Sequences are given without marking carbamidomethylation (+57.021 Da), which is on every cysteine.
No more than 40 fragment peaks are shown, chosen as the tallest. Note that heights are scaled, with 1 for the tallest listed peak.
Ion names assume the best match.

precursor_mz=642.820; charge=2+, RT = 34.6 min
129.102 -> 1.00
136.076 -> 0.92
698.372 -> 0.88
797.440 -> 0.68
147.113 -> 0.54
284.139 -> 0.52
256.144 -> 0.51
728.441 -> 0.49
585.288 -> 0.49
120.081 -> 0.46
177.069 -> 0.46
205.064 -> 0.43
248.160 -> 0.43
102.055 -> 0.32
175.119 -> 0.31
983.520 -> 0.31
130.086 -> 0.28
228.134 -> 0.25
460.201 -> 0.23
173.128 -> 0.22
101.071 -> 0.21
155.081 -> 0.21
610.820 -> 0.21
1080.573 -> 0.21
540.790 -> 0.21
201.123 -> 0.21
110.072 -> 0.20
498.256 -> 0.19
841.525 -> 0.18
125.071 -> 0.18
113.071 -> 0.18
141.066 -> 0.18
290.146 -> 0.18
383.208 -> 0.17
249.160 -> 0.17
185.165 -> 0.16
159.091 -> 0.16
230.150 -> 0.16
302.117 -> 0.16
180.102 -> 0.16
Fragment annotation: [(147.11, "y1 +K"), (248.16, "y2 +T"), (498.26, "y4 +SY"), (585.29, "y5 +S"), (698.37, "y6 +I"), (797.44, "y7 +V"), (983.52, "y8 +W"), (1080.57, "y9 +P"), (540.79, "y9(2+)"), (205.06, "b2 +M[Oxidation]G"), (302.12, "b3 +P"), (129.10, "y1-H2O"), (130.09, "y1-NH3"), (230.15, "y2-H2O"), (284.14, "y5-H2O(2+)"), (141.07, "b2-CH4SO"), (177.07, "a2"), (610.82, "parent-CH4SO(2+)"), (155.08, "GP internal"), (173.13, "IS-CO internal"), (201.12, "IS internal"), (383.21, "PWV internal"), (136.08, "Y immonium"), (159.09, "W immonium")]
Plausible peptides:
1. M[Oxidation]GPWVISSYTK: 99%
Calculated mass: 1283.6220 Da
Share of listed intensity explained: 69%
Bond coverage: 8 of 10
Source protein: Extracellular solute-binding protein family 1 (Cthe_1020, A3DE73)
Residues: 293-303
Peptide ends: one end was not made by the enzyme
Order not fixed by the main ion series: M1-G2, S8-Y9

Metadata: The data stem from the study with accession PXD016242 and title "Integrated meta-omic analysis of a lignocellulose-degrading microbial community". Sample details: organism: SEM1b microbial consortium (Ruminiclostridium thermocellum, Coprothermobacter proteolyticus, Methanothermobacter thermautotrophicus and others); material: cells from culture; medium: spruce cellulose medium; time: 23 h. Enzymatic digestion was performed using trypsin. The measurements used Q Exactive as the mass spectrometer and HCD for fragmentation.